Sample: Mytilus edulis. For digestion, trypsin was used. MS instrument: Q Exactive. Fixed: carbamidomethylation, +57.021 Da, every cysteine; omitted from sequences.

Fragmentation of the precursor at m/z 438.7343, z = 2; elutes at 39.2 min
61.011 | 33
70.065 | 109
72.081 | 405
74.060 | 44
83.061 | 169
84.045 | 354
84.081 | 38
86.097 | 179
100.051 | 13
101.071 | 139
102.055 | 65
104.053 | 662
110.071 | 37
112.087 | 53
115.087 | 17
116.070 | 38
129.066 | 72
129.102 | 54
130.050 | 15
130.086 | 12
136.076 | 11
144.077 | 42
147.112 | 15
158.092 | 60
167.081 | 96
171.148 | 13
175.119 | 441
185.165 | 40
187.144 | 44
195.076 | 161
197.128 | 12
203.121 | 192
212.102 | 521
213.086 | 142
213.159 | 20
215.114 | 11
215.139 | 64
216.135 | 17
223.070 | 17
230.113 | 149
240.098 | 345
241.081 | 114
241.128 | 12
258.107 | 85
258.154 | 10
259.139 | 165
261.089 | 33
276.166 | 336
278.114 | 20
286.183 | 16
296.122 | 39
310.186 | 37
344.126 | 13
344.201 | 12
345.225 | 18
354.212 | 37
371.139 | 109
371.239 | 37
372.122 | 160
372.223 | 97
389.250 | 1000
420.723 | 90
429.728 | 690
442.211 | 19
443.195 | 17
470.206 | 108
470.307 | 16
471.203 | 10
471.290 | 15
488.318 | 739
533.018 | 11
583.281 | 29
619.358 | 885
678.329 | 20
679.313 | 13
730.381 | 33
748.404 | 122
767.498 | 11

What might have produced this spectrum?
QEMVLTR
Match confidence: almost certain

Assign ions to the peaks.
389.250 -> y3 | 619.358 -> y5 | 488.318 -> y4 | 429.728 -> parent-H2O++ | 104.053 -> Imm-M | 175.119 -> y1 | 72.081 -> Imm-V | 84.045 -> Imm-E-H2O | 240.098 -> b2-H2O | 276.166 -> y2 | 86.097 -> Imm-L/I | 259.139 -> y2-NH3 | 372.122 -> b3-NH3 | 230.113 -> a2 | 101.071 -> a1 | 748.404 -> y6 | 241.081 -> b2-NH3 | 371.139 -> b3-H2O | 470.206 -> b4-H2O | 372.223 -> y3-NH3 | 258.107 -> b2 | 102.055 -> Imm-E | 215.139 -> int. LT | 158.092 -> y1-NH3 | 112.087 -> Imm-R-NH3 | 187.144 -> int. LT-CO | 74.060 -> Imm-T | 185.165 -> int. VL-CO | 310.186 -> y5++ | 371.239 -> y3-H2O | 261.089 -> int. EM | 213.159 -> int. VL | 470.307 -> y4-H2O | 471.290 -> y4-NH3 | 197.128 -> int. LT-H2O | 344.201 -> int. MVL | 258.154 -> y2-H2O

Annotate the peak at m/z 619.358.
Assignment for m/z 619.358: y5, i.e. the last 5 residues (MVLTR), charge 1+.

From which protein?
LMAN1 (MEDL_21313, A0A8S3REJ3), residues 680 to 686 (other genes whose proteins hold it: 1).